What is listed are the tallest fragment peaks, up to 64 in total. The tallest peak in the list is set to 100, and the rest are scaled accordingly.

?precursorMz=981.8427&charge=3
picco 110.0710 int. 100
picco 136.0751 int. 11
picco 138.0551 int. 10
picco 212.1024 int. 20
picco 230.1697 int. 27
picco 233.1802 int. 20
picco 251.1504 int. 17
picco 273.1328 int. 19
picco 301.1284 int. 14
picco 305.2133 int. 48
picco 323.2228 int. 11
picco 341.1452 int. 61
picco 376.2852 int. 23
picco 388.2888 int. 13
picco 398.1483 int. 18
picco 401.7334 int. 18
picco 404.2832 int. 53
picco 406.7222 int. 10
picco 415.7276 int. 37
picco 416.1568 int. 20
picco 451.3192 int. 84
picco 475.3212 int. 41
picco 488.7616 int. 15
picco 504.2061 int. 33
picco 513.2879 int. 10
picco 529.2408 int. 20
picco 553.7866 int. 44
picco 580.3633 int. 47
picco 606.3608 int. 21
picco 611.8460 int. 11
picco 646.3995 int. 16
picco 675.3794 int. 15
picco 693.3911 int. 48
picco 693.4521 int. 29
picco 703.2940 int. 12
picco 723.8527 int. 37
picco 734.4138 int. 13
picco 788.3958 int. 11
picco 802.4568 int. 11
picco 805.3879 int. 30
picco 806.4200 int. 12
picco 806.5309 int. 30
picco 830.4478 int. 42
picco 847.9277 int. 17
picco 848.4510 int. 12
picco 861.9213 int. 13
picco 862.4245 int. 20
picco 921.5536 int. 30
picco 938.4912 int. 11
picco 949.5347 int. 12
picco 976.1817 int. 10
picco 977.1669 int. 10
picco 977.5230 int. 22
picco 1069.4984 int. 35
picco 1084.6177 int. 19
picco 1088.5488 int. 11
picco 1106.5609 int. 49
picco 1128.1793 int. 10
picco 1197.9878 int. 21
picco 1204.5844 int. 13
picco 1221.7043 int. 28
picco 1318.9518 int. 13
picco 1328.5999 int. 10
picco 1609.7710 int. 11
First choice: [TMTpro]-VAMSHFEPNEYIHYDLLEK[TMTpro]
Confidence: 0.99
Could also be: none in contention
Modified residues: a TMTpro tag on the N-terminus and a TMTpro tag on K19; Intensity explained: 76%; From protein: Aconitate hydratase, mitochondrial (ACO2, Q99798); Position in protein: 32-50; Taxon: Homo sapiens; Precursor neutral mass: 2942.506 Da
Identified fragments:
picco 110.0710 int. 100 (imm. H)
picco 136.0751 int. 11 (imm. Y)
picco 138.0551 int. 10 (?)
picco 212.1024 int. 20 (int. PN)
picco 230.1697 int. 27 (?)
picco 233.1802 int. 20 (?)
picco 251.1504 int. 17 (int. IH)
picco 273.1328 int. 19 (int. HY-CO)
picco 301.1284 int. 14 (int. HY)
picco 305.2133 int. 48 (cleaved tag)
picco 323.2228 int. 11 (?)
picco 341.1452 int. 61 (int. EPN)
picco 376.2852 int. 23 (a_1)
picco 388.2888 int. 13 (?)
picco 398.1483 int. 18 (?)
picco 401.7334 int. 18 (?)
picco 404.2832 int. 53 (b_1)
picco 406.7222 int. 10 (b_5-H2O++)
picco 415.7276 int. 37 (b_5++)
picco 416.1568 int. 20 (int. HYD)
picco 451.3192 int. 84 (y_1)
picco 475.3212 int. 41 (b_2)
picco 488.7616 int. 15 (?)
picco 504.2061 int. 33 (int. PNEY)
picco 513.2879 int. 10 (?)
picco 529.2408 int. 20 (int. IHYD)
picco 553.7866 int. 44 (b_7++)
picco 580.3633 int. 47 (y_2)
picco 606.3608 int. 21 (b_3)
picco 611.8460 int. 11 (?)
picco 646.3995 int. 16 (?)
picco 675.3794 int. 15 (b_4-H2O)
picco 693.3911 int. 48 (b_4)
picco 693.4521 int. 29 (y_3)
picco 703.2940 int. 12 (?)
picco 723.8527 int. 37 (b_10++)
picco 734.4138 int. 13 (?)
picco 788.3958 int. 11 (?)
picco 802.4568 int. 11 (a_5)
picco 805.3879 int. 30 (b_11++)
picco 806.4200 int. 12 (?)
picco 806.5309 int. 30 (y_4)
picco 830.4478 int. 42 (b_5)
picco 847.9277 int. 17 (?)
picco 848.4510 int. 12 (?)
picco 861.9213 int. 13 (b_12++)
picco 862.4245 int. 20 (b_12++ iso1)
picco 921.5536 int. 30 (y_5)
picco 938.4912 int. 11 (?)
picco 949.5347 int. 12 (?)
picco 976.1817 int. 10 (p-NH3+++)
picco 977.1669 int. 10 (?)
picco 977.5230 int. 22 (b_6)
picco 1069.4984 int. 35 (b_15++)
picco 1084.6177 int. 19 (y_6)
picco 1088.5488 int. 11 (b_7-H2O)
picco 1106.5609 int. 49 (b_7)
picco 1128.1793 int. 10 (?)
picco 1197.9878 int. 21 (?)
picco 1204.5844 int. 13 (?)
picco 1221.7043 int. 28 (?)
picco 1318.9518 int. 13 (?)
picco 1328.5999 int. 10 (?)
picco 1609.7710 int. 11 (b_11)

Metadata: Species of origin: Homo sapiens. Urea lysis, LysC/trypsin digestion, HLB desalting, TMT labelling with a pooled internal standard per batch, high-pH reversed-phase offline fractionation, nano C18 180-min gradient, data-dependent HCD MS/MS on Orbitrap Astral. Sample conditions: run type: fraction series; material: spinal cord tissue; extract: high-pH reversed-phase peptide fraction; fraction: 86. The proteins underwent trypsin digestion. The peptide ions were fragmented by HCD; the mass spectrometer was Orbitrap Astral.